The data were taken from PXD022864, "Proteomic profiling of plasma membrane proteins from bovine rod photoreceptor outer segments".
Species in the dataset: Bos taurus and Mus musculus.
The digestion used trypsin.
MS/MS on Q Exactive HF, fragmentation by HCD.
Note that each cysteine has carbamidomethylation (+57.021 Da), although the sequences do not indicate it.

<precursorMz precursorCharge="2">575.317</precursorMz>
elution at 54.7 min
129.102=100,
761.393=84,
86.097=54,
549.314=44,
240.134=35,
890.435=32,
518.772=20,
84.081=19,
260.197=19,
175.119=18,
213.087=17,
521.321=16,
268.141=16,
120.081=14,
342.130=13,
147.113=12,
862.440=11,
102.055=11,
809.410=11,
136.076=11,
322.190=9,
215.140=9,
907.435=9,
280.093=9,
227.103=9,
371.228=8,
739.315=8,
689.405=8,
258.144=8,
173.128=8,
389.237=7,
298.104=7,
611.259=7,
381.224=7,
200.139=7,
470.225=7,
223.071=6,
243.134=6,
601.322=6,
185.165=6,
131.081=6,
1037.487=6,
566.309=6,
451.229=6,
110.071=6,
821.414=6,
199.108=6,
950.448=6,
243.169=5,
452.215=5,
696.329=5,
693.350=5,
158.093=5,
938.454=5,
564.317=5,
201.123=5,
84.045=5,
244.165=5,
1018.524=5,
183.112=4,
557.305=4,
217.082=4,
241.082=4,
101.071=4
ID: [-17.0265]-QRLPAPDEKI
Posterior probability: 99%
Cleavages seen: 6 of 9 | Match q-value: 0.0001 | Observed mass: 1148.619 Da | Residues the ladder does not order: Q1-R2, P4-A5, P6-D7
Marked peaks: 84.045 a1 | 84.081 Imm-K-NH3 | 86.097 Imm-L/I | 101.071 Imm-Q | 102.055 Imm-E | 243.169 y2-NH3 | 260.197 y2 | 268.141 b2 | 342.130 int PDE | 371.228 y3-H2O | 381.224 b3 | 389.237 y3 | 470.225 int PDEK | 521.321 a5 | 549.314 b5 | 566.309 precursor-H2O++ | 601.322 y5 | 761.393 b7 | 862.440 a8 | 890.435 b8 | 1018.524 b9
Probably mixed in: LSEQELEFR/2 at m/z 575.79, with 175.119 y1 | 201.123 b2 | 322.190 y2 | 451.229 y3 | 564.317 y4 | 821.414 y6 | 1037.487 y8